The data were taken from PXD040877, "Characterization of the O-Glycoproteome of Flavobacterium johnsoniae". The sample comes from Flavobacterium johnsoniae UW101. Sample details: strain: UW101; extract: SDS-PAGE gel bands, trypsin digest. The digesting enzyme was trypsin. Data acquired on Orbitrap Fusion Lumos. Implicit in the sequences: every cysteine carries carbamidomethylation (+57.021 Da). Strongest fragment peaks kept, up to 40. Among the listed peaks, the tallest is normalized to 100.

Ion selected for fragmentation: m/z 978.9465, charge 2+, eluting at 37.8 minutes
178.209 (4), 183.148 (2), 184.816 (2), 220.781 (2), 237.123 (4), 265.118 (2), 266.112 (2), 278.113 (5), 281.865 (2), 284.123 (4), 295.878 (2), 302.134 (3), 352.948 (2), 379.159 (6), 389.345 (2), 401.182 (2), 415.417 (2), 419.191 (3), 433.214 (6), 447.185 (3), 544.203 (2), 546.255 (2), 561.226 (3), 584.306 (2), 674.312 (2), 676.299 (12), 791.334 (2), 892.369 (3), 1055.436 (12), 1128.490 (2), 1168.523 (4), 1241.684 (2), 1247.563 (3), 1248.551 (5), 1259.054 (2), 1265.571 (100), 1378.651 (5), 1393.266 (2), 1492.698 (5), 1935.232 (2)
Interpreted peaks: 433.214 = y4; 676.299 = y6; 892.369 = y8; 1055.436 = y9; 1168.523 = y10; 1265.571 = y11; 1378.651 = y12; 1492.698 = y13; 302.134 = b3; 1247.563 = y11-H2O; 1248.551 = y11-NH3; 284.123 = b3-H2O; 447.185 = b4-H2O; 561.226 = b5-H2O; 674.312 = b6-H2O; 237.123 = TY-CO internal; 265.118 = TY internal; 278.113 = YN internal; 379.159 = TYN internal
Assignment: EATYNIPIYTDNEGNSR (very high)
Formula: C83H125N23O32
Monoisotopic mass: 1955.8861 Da
Matched intensity: 80%
Bond coverage: 9 of 16
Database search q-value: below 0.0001
Protein's organism: Flavobacterium johnsoniae
Precursor neutral mass: 1955.878 Da